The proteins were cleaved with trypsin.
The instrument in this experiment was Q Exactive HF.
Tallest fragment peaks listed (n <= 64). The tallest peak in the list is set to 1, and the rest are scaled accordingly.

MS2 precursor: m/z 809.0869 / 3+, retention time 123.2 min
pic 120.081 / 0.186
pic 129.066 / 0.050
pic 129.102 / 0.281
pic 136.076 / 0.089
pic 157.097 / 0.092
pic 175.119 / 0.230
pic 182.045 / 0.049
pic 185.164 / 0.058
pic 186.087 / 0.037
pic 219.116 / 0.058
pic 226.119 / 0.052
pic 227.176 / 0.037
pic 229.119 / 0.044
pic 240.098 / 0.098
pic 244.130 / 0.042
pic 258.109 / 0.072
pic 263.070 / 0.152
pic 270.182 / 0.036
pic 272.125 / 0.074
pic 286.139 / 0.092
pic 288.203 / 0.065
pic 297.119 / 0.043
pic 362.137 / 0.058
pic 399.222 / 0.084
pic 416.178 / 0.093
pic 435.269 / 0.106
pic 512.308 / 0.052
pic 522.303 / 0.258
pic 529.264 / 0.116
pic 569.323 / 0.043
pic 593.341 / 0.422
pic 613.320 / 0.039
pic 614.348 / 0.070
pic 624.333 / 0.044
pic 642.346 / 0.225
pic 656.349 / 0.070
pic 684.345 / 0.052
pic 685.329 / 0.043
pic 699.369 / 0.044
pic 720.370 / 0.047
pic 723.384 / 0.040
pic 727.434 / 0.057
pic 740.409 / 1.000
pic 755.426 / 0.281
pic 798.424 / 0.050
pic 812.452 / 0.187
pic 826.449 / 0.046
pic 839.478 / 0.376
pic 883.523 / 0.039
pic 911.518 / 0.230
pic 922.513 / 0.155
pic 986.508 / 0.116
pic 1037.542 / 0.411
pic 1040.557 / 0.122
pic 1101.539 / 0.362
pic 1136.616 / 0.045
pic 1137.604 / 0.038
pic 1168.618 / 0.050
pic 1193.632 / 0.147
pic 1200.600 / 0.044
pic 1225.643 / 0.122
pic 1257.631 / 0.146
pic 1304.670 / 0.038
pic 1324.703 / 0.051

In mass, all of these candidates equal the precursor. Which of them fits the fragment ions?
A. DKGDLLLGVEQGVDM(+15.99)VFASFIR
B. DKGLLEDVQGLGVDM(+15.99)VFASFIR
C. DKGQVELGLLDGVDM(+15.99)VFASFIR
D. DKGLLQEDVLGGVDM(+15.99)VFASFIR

A = DKGDLLLGVEQGVDM(+15.99)VFASFIR. The b and y ions that match come to 24 for A, 18 for B, 17 for C and 17 for D.

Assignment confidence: 0.99
Assigned peaks: 120.081 immonium F, 129.102 GV-CO internal, 157.097 GV internal, 175.119 y1, 186.087 QG internal, 226.119 b2-H2O, 227.176 LL internal, 229.119 DL internal, 240.098 EQ-H2O internal, 244.130 b2, 258.109 EQ internal, 263.070 DM(+15.99) internal, 270.182 LGV internal, 272.125 GVD internal, 286.139 GDL internal, 288.203 y2, 362.137 VDM(+15.99) internal, 399.222 GDLL internal, 416.178 b4, 435.269 y3, 522.303 y4, 529.264 b5, 593.341 y5, 613.320 b12++, 614.348 a6, 624.333 b6-H2O, 642.346 b6, 684.345 y12-H2O++, 720.370 b14++, 723.384 y6-NH3, 727.434 a7, 740.409 y6, 755.426 b7, 812.452 b8, 839.478 y7, 883.523 a9, 911.518 b9, 922.513 y8-CH4SO, 986.508 y8, 1037.542 y9-CH4SO, 1040.557 b10, 1101.539 y9, 1136.616 y10-CH4SO, 1168.618 b11, 1193.632 y11-CH4SO, 1200.600 y10, 1225.643 b12, 1257.631 y11, 1324.703 b13